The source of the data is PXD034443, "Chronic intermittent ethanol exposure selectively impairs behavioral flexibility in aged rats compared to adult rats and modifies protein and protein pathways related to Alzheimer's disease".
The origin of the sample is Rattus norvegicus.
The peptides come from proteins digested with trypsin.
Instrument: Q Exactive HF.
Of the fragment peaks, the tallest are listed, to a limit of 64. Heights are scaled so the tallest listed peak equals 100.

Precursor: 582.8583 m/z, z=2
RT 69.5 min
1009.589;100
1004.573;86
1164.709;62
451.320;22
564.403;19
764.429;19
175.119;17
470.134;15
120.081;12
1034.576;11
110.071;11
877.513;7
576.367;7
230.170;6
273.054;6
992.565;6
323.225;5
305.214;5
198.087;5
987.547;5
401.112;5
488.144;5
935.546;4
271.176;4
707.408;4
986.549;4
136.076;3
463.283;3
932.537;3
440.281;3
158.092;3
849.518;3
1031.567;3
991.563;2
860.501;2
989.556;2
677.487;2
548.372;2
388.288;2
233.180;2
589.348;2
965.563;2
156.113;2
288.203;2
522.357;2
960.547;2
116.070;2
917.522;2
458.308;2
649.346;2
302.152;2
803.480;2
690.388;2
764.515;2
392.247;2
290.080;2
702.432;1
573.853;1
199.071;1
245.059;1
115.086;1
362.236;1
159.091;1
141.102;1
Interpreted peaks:
| m/z | ion |
|---|---|
| 175.12 | y1 +R |
| 288.20 | y2 +L |
| 458.31 | y4 +GI |
| 589.35 | y5 +M |
| 702.43 | y6 +I |
| 803.48 | y7 +T |
| 362.24 | b1 +(tmtpro)-G |
| 463.28 | b2 +T |
| 576.37 | b3 +I |
| 707.41 | b4 +M |
| 764.43 | b5 +G |
| 877.51 | b6 +I |
| 158.09 | y1-NH3 |
| 271.18 | y2-NH3 |
| 548.37 | a3 |
| 849.52 | a6 |
| 573.85 | precursor-H2O++ |
| 1164.71 | precursor |
| 305.21 | cleaved tag |
Matches:
- (tmtpro)-GTIMGILR - 90%
PTMs: a TMTpro tag on the N-terminus | Monoisotopic mass: 1163.7021 Da | Error: -0.0 ppm | Intensity explained: 28% | Cleavages seen: 7 of 7 | Order not fixed by the main ion series: none